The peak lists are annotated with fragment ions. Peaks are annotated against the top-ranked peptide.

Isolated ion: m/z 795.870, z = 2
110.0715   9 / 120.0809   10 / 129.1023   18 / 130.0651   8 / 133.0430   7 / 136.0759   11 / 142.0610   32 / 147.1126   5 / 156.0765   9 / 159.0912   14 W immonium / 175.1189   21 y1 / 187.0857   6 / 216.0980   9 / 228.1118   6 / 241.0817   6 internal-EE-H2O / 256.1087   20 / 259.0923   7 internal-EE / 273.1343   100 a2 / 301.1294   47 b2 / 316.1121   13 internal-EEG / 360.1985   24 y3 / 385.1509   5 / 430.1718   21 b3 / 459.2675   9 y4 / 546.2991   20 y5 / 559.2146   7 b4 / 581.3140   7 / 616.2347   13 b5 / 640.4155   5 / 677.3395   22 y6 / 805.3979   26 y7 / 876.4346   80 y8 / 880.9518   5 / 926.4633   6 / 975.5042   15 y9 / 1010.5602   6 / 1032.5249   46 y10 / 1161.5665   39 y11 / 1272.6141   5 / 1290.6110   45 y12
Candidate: (cam)-GWEEGVAQMSVGQR - 70%
Neutral mass: 1589.725 Da

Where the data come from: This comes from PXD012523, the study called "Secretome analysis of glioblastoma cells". The sample comes from Homo sapiens. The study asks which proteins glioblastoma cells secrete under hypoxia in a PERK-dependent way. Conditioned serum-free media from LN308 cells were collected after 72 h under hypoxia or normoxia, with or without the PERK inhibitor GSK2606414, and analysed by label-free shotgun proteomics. The sample: strain: LN308 glioblastoma cell line; material: conditioned medium (secretome); medium: serum-free DMEM; extract: ethanol-precipitated proteins, tryptic digest. Protein digestion was performed with trypsin. Fragmentation by HCD; spectra measured on Q Exactive.